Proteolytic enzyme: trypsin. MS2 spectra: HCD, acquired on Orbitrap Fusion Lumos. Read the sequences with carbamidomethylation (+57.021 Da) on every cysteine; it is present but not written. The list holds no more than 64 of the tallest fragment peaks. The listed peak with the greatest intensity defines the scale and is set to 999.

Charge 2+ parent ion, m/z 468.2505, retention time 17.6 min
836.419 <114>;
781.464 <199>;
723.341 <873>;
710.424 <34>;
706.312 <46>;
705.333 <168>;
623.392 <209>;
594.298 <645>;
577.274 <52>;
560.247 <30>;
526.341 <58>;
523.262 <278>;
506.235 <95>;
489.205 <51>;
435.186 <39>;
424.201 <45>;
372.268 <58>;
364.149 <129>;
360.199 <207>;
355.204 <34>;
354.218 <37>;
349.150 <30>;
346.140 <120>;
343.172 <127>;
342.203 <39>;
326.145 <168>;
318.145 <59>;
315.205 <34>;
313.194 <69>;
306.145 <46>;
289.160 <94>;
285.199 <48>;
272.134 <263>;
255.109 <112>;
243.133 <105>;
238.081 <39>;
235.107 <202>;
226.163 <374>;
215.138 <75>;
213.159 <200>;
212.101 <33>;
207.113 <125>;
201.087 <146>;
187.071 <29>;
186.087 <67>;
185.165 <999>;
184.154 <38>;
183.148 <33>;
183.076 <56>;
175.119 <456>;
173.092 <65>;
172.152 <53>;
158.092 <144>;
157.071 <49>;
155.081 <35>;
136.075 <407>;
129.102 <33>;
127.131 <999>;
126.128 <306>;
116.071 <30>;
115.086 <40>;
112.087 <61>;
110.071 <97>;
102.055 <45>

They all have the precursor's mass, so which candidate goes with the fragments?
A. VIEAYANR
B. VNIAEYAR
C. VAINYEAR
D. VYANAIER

The answer is A, VIEAYANR. Compare the matched b and y ions: 9 for A, 2 for B, 2 for C and 2 for D.

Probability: 99%
Assignments:
y1 175.119
y2 289.160
y3 360.199
y4 523.262
y5 594.298
y6 723.341
y7 836.419
b2 213.159
b3 342.203
y1-NH3 158.092
y2-NH3 272.134
y3-NH3 343.172
y4-NH3 506.235
y5-NH3 577.274
y6-H2O 705.333
y6-NH3 706.312
a2 185.165
EA-CO internal 173.092
EA-H2O internal 183.076
AN internal 186.087
EA internal 201.087
AY-CO internal 207.113
IE-CO internal 215.138
AY internal 235.107
IE internal 243.133
AYA internal 306.145
EAY-H2O internal 346.140
YAN internal 349.150
EAY internal 364.149
EAYA internal 435.186
immonium E 102.055
immonium R-NH3 112.087
immonium Y 136.075